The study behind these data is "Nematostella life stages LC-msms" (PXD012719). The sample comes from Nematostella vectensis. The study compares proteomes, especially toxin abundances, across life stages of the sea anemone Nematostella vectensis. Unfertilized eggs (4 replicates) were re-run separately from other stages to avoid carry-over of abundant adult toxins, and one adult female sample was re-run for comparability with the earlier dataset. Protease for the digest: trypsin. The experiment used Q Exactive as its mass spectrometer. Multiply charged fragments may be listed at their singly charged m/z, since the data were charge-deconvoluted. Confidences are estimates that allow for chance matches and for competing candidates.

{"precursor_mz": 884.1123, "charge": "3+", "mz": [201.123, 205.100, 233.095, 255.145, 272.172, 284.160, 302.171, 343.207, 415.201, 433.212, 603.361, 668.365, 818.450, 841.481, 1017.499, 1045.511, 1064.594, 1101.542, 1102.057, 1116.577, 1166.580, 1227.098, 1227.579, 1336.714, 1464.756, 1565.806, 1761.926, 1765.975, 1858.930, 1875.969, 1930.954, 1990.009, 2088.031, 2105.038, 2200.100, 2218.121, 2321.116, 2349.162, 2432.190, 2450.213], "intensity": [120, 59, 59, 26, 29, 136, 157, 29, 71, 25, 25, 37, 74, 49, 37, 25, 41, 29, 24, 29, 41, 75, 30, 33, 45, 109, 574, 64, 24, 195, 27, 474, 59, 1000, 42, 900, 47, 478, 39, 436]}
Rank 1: SLTMLDNNPVTERDFVSQFLAPR, very strong
Mods: none
Elemental formula: C116H184N32O37S
Calculated mass: 2649.3221 Da
Precursor mass error: -2.6 ppm
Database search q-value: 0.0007
Protein: SUMO-activating enzyme subunit 1 (NEMVEDRAFT_v1g80438, A7RG90)
Location: 61-83
Precursor neutral mass: 2649.315 Da
Order not shown by the fragments: S1-L2, P9-V10, R13-D14, F15-V16, S17-Q18, F19-L20, P22-R23
Peak identities: b2 at 201.12, internal-TM-CO at 205.10, internal-TM at 233.10, y2-NH3 at 255.15, y2 at 272.17, b3-H2O at 284.16, b3 at 302.17, y3 at 343.21, b4-H2O at 415.20, b4 at 433.21, y5 at 603.36, y11(2+) at 668.37, y7 at 818.45, y9 at 1064.59, y20-NH3(2+) at 1166.58, y12 at 1464.76, y13 at 1565.81, y15 at 1761.93, y16-NH3 at 1858.93, y16 at 1875.97, y17 at 1990.01, y18 at 2105.04, y19-H2O at 2200.10, y19 at 2218.12, y20 at 2349.16, y21-H2O at 2432.19, y21 at 2450.21